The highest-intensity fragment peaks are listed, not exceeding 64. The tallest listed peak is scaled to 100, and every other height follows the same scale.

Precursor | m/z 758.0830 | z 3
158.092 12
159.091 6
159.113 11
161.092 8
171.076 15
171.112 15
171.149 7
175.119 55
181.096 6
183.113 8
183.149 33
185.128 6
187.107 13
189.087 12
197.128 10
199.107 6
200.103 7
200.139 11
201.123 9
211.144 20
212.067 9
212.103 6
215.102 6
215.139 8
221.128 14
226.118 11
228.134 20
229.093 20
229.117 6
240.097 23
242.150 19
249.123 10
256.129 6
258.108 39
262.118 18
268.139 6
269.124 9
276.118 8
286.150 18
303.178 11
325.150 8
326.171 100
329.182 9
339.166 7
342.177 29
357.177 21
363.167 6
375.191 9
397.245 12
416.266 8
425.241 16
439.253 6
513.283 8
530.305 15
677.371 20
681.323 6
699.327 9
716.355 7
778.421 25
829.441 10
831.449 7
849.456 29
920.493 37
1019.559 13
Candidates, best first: {"TSSVINNLPLDVVAATFNLQR": "very strong"}
Mods: none; Molecular formula: C100H166N28O32; Precursor error: +2.1 ppm; Explained intensity: 82%; Backbone bonds with an ion: 14 of 20; Measured neutral mass: 2271.227 Da
Identified fragments: y1 (175.12), y2 (303.18), y3 (416.27), y4 (530.31), y5 (677.37), y6 (778.42), y7 (849.46), y8 (920.49), y9 (1019.56), b2 (189.09), b3 (276.12), b4 (375.19), b7 (716.36), b8 (829.44), y1-NH3 (158.09), y2-NH3 (286.15), y4-NH3 (513.28), y7-H2O (831.45), b2-H2O (171.08), b3-H2O (258.11), b4-H2O (357.18), b7-NH3 (699.33), a2 (161.09), int. SV-CO (159.11), int. VA (171.11), int. LP-CO (183.15), int. SV (187.11), int. IN-CO (200.14), int. LD-CO (201.12), int. LP (211.14), int. DV (215.10), int. TF-CO (221.13), int. IN (228.13), int. NN (229.09), int. LD (229.12), int. LQ (242.15), int. TF (249.12), int. FN (262.12), int. PLD (326.17), int. INN (342.18), int. TFN (363.17), int. PLDV (425.24), int. LPLD (439.25)

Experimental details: Cleavage enzyme: trypsin. Fragmentation | HCD.